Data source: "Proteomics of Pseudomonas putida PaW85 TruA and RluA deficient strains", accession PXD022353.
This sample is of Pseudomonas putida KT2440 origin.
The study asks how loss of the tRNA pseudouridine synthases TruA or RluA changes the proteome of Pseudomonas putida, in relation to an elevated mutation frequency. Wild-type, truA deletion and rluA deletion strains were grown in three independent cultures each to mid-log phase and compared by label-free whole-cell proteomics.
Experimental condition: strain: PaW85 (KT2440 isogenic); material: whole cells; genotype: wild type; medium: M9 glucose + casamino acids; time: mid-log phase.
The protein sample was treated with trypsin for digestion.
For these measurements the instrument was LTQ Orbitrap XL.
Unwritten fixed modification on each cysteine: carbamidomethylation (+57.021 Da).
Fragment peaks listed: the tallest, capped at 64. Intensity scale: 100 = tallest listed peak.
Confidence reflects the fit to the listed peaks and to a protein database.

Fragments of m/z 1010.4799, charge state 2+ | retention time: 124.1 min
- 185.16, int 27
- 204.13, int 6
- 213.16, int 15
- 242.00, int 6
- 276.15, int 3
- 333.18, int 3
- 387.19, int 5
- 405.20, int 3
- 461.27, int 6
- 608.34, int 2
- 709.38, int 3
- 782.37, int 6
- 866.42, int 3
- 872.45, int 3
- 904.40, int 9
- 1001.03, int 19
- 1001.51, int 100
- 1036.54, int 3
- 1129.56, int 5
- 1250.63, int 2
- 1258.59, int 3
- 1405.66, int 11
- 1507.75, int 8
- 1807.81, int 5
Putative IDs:
1. LVEDGTFEEQYTFKEGK | 99%
Molecular formula: C91H134N20O32
Error: -1.0 ppm
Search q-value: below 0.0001
Protein: Uncharacterized protein (PP_5467, A0A140FW16)
Protein positions: 369-385
Precursor neutral mass: 2018.945 Da
Marked peaks: 185.16 [a2], 204.13 [y2], 213.16 [b2], 333.18 [y3], 461.27 [y4], 608.34 [y5], 709.38 [y6], 782.37 [y13^2], 872.45 [y7], 904.40 [y15^2], 1129.56 [y9], 1258.59 [y10], 1405.66 [y11], 1807.81 [y15]